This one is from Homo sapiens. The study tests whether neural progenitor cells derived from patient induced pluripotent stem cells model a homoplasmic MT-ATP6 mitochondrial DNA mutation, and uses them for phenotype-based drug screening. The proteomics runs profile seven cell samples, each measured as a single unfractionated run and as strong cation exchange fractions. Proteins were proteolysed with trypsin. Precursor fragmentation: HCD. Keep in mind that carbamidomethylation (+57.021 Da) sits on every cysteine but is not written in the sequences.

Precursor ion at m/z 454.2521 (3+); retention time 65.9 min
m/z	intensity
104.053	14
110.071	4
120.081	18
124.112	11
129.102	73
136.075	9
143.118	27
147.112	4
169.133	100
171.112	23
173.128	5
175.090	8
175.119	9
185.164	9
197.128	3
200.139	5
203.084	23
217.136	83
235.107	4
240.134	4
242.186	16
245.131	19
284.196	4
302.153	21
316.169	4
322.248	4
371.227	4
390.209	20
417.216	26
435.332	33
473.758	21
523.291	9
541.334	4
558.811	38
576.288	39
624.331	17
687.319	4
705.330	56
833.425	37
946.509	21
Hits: {"IMAVIKEWGTGR": "firm, 99%"}
Matched intensity: 65%
Bonds covered: 9 of 11
Source protein: Sarcoplasmic/endoplasmic reticulum calcium ATPase 1 (ATP2A1, O14983)
Position in protein: 545-556
Taxon: Homo sapiens
Observed mass: 1359.734 Da
Order taken from the database: G9-G11
Peak assignments: 104.053 -> imm M, 143.118 -> AV-CO internal, 171.112 -> AV internal, 175.090 -> MA-CO internal, 175.119 -> y1, 203.084 -> MA internal, 217.136 -> a2, 242.186 -> IK internal, 245.131 -> b2, 284.196 -> AVI internal, 302.153 -> MAV internal, 316.169 -> b3, 371.227 -> IKE internal, 390.209 -> y4, 417.216 -> y7^2, 473.758 -> y8^2, 523.291 -> y9^2, 558.811 -> y10^2, 576.288 -> y5, 624.331 -> y11^2, 687.319 -> y6-H2O, 705.330 -> y6, 833.425 -> y7, 946.509 -> y8